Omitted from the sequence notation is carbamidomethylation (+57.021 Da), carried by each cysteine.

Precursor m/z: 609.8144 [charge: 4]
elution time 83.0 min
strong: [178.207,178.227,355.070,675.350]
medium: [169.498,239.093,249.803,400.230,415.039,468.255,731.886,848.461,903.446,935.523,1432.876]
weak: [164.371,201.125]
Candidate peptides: {"K(+114.04)GVEFPMADLDALSPIHTPQR": "very likely"}
Calculated mass: 2435.2267 Da
Matched intensity: 27%
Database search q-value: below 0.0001
From protein: TOM1-like protein 2 (TOM1L2, Q6ZVM7)
Location: 147-167
Stretches of unproven order: K1-F5, P6-M7, D9-L13, P15-T18, P19-R21
What each peak is:
  400.230 y3
  848.461 y7
  935.523 y8
  468.255 y8^2+
  731.886 y13^2+
  675.350 b5
  903.446 b7

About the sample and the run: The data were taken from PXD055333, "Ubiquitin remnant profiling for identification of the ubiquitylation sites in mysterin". The biological source of the sample is Homo sapiens. The study maps ubiquitylation sites in the ubiquitin ligase mysterin by ubiquitin remnant (K-ε-GG) profiling. HEK293T cells transiently expressed FLAG-tagged wild-type mysterin or its RING finger, RZ finger, ATPase, or combined mutants, or an empty mock control, each in duplicate. Experimental condition: strain: HEK293T; material: cells; genotype: mysterin RING finger and ATPase mutant (H4014N/K2426A/K2775A) overexpression; extract: K-ε-GG ubiquitin remnant peptide enrichment. Proteolysis was carried out with trypsin. How were the spectra acquired? On Orbitrap Fusion Lumos, using HCD.